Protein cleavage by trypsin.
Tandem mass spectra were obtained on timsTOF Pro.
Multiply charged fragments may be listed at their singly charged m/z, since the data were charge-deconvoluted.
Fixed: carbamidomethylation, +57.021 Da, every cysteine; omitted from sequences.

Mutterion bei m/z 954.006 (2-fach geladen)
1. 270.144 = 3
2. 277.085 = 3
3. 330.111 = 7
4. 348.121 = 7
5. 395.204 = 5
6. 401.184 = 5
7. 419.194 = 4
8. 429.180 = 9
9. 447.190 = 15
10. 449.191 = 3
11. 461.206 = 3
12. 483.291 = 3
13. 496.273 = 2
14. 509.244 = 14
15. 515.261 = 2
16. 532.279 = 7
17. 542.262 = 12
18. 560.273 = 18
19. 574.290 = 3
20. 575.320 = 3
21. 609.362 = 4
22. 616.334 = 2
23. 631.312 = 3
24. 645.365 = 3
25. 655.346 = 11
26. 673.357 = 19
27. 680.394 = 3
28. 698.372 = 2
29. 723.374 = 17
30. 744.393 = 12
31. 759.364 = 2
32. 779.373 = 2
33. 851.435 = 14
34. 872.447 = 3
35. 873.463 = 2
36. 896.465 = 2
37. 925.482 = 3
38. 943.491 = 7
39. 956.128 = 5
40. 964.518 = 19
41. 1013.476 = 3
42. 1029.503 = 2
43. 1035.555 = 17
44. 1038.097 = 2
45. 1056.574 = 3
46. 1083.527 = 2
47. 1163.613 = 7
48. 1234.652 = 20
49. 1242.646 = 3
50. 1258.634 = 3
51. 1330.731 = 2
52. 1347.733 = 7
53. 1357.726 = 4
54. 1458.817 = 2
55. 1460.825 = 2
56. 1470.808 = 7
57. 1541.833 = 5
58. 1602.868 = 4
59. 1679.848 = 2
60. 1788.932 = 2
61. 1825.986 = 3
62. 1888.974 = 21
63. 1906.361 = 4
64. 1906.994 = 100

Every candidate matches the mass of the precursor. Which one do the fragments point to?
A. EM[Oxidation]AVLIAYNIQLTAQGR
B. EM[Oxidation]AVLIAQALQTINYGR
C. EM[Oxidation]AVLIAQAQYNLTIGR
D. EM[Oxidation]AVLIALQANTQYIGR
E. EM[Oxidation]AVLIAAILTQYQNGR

EM[Oxidation]AVLIAQALQTINYGR, listed as B. b and y ions matched in the spectrum: 12 for A, 19 for B, 14 for C, 12 for D and 10 for E.

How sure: 0.99
Interpreted peaks:
277.09: b2
330.11: b3-H2O
348.12: b3
395.20: y3
419.19: a4
429.18: b4-H2O
447.19: b4
496.27: b5-CH4SO
509.24: y4
532.28: a5
542.26: b5-H2O
560.27: b5
609.36: b6-CH4SO
645.37: a6
655.35: b6-H2O
673.36: b6
680.39: b7-CH4SO
723.37: y6
744.39: b7
851.44: y7
872.45: b8
925.48: b9-H2O
943.49: b9
964.52: y8
1035.56: y9
1056.57: b10
1163.61: y10
1234.65: y11
1347.73: y12
1460.83: y13
1906.99: prec